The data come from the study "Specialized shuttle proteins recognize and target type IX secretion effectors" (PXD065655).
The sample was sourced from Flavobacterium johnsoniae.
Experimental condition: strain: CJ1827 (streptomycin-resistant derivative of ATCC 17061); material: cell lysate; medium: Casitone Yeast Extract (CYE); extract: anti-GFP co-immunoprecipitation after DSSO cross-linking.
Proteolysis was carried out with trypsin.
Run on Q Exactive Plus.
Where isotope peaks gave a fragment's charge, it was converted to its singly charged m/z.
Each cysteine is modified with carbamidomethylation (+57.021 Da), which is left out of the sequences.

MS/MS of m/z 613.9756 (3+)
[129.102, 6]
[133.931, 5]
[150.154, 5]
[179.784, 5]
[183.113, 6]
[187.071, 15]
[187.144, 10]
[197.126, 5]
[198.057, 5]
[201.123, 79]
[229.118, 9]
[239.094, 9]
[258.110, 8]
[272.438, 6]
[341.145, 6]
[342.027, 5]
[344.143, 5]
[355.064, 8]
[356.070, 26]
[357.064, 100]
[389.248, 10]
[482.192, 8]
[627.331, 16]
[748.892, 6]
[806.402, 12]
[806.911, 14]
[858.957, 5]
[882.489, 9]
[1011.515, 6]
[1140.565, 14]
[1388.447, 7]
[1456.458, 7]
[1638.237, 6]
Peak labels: 389.248 y3 +NKK | 882.489 y7 | 1011.515 y8 +E | 1140.565 y9 +E | 627.331 y10^2 +L | 748.892 y13^2 +AAT | 806.402 y14^2 +D | 229.118 b2 +DL | 344.143 b3 +D | 129.102 y1-18 | 201.123 a2 | 258.110 int DAA
Rank 1: DLDAATLEEFQAFNKK
Probability: 90%
Competing matches: nothing close
Elemental formula: C82H126N20O28; Precursor mass error: -0.0 ppm; Share of listed intensity explained: 40%; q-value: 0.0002; Neutral mass: 1838.905 Da